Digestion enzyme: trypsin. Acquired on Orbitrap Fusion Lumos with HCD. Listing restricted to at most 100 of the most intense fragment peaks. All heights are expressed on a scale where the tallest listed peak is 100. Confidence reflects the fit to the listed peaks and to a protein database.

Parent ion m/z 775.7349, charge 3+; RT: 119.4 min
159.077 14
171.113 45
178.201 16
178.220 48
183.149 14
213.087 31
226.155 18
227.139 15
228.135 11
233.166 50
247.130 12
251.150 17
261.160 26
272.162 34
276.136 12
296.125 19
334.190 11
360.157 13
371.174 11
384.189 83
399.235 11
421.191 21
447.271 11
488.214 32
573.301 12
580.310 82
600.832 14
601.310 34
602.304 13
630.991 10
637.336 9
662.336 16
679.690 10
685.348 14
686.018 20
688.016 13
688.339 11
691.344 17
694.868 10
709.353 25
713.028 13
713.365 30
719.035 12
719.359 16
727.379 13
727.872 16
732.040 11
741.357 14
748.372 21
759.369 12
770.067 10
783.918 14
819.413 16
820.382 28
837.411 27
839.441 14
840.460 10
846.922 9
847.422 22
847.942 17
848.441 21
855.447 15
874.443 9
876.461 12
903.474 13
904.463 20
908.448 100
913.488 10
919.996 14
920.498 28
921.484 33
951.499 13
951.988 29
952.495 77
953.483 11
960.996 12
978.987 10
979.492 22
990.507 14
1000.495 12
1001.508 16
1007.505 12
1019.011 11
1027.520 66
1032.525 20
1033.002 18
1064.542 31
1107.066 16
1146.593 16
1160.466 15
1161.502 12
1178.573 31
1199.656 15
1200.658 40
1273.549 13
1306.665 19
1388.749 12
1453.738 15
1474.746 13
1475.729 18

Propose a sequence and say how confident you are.
LGTPDFQLFKNGVAQEPVHLD
Estimated probability: 99%

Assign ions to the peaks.
m/z 908.448: y8
m/z 384.189: y3
m/z 580.310: y5
m/z 1027.520: y18^2+
m/z 171.113: b2
m/z 272.162: b3
m/z 921.484: y16^2+
m/z 488.214: internal PDFQ
m/z 1064.542: y10
m/z 1178.573: y11
m/z 820.382: y7-NH3
m/z 837.411: y7
m/z 709.353: y6
m/z 979.492: y17^2+ iso1
m/z 748.372: internal PDFQLF
m/z 848.441: y15^2+ iso1
m/z 1306.665: y12
m/z 847.942: y15^2+
m/z 691.344: y6-H2O
m/z 819.413: y7-H2O
m/z 1001.508: b9-H2O
m/z 1453.738: y13
m/z 990.507: y9-NH3
m/z 783.918: y14^2+
m/z 741.357: b7-H2O
m/z 839.441: y15-NH3^2+
m/z 685.348: y18^3+
m/z 360.157: internal PDF
m/z 727.379: y13^2+
m/z 719.035: y19^3+
m/z 759.369: b7
m/z 247.130: y2
m/z 1007.505: y9
m/z 1019.011: y18-NH3^2+
m/z 399.235: internal KNGV
m/z 334.190: internal PVH
m/z 447.271: internal PVHL
m/z 228.135: internal GVA
m/z 978.987: y17^2+
m/z 770.067: prec-NH3^3+